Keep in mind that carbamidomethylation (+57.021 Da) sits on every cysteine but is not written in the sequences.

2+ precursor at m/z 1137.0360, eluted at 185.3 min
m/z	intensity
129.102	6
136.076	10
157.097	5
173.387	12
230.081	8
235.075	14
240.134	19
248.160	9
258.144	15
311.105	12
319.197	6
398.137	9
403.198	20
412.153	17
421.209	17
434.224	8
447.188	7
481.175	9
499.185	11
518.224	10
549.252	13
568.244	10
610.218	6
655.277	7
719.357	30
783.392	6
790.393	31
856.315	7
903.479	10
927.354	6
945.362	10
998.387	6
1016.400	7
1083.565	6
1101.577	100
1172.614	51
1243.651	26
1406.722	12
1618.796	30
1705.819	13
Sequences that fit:
- [Carbamyl]-ITYM[Oxidation]SPDYAAPTLAGLDDATK | 0.85
Formula: C99H153N23O36S
Calculated monoisotopic mass: 2272.0569 Da
Explained intensity: 87%
Backbone bonds with an ion: 16 of 20
Identified fragments:
129.102	6	a1+
136.076	10	immonium Y
157.097	5	b1+
173.387	12	unassigned
230.081	8	unassigned
235.075	14	int. M[Oxidation]S
240.134	19	b2-H2O+
248.160	9	y2+
258.144	15	b2+
311.105	12	int. YM[Oxidation]
319.197	6	y3+
398.137	9	int. YM[Oxidation]S
403.198	20	b3-H2O+
412.153	17	int. TYM[Oxidation]
421.209	17	b3+
434.224	8	y4+
447.188	7	int. PDYA
481.175	9	unassigned
499.185	11	int. TYM[Oxidation]S
518.224	10	int. PDYAA
549.252	13	y5+
568.244	10	b4+
610.218	6	unassigned
655.277	7	b5+
719.357	30	y7+
783.392	6	unassigned
790.393	31	y8+
856.315	7	unassigned
903.479	10	y9+
927.354	6	unassigned
945.362	10	unassigned
998.387	6	unassigned
1016.400	7	unassigned
1083.565	6	y11-H2O+
1101.577	100	y11+
1172.614	51	y12+
1243.651	26	y13+
1406.722	12	y14+
1618.796	30	y16+
1705.819	13	y17+

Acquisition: Label-free metaproteomics of stool microbes from healthy volunteers and ulcerative colitis patients, run in parallel with 16S rRNA sequencing, to find proteins differing between the groups. A subset of samples was also enriched with a biotinylated fluorophosphonate probe to profile active serine hydrolases. Sample conditions: organism: human gut microbiota; material: fecal microbes (stool). The digesting enzyme was trypsin. MS/MS on Orbitrap Fusion, fragmentation by HCD.